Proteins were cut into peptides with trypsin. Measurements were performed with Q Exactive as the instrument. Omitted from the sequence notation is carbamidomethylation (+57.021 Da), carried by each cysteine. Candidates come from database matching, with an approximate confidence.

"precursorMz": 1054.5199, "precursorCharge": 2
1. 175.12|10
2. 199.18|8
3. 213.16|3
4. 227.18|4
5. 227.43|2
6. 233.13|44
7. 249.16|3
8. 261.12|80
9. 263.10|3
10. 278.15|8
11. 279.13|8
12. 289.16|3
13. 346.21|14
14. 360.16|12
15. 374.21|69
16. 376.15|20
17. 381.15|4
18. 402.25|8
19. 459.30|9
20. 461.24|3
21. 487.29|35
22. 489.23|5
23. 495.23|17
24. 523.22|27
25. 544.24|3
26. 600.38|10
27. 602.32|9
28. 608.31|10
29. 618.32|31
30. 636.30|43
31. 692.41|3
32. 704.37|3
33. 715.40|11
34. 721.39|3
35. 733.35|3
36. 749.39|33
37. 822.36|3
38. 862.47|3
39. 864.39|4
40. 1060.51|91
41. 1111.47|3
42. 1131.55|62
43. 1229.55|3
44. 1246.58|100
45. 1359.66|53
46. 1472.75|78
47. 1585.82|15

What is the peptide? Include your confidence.
FDPYILIDAPVMDSELNR, probability 99%

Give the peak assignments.
1246.58 is y11 | 1060.51 is y9 | 261.12 is int PY | 1472.75 is y13 | 374.21 is int PYI | 1131.55 is y10 | 1359.66 is y12 | 233.13 is int PY-28 | 636.30 is b5 | 487.29 is int PYIL | 749.39 is b6 | 618.32 is y5 | 523.22 is b4 | 376.15 is int DPY | 495.23 is a4 | 1585.82 is y14 | 360.16 is b3 | 715.40 is int PYILID | 608.31 is a5 | 175.12 is y1 | 600.38 is int PYILI | 402.25 is y3 | 199.18 is int IL-28 | 489.23 is int DPYI | 227.18 is int IL | 864.39 is y7 | 289.16 is y2 | 862.47 is b7 | 733.35 is y6 | 1229.55 is y11-17 | 263.10 is b2

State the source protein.
CDP-glycerol:poly(Glycerophosphate) glycerophosphotransferase (Pden_5027, A1BC43), residues 468 to 485.

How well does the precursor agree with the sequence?
The calculated m/z comes out at 1054.5221, for an error of -2.1 ppm.

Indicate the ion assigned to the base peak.
The peak at m/z 1246.58 belongs to y11, i.e. the last 11 residues (DAPVMDSELNR), charge 1+.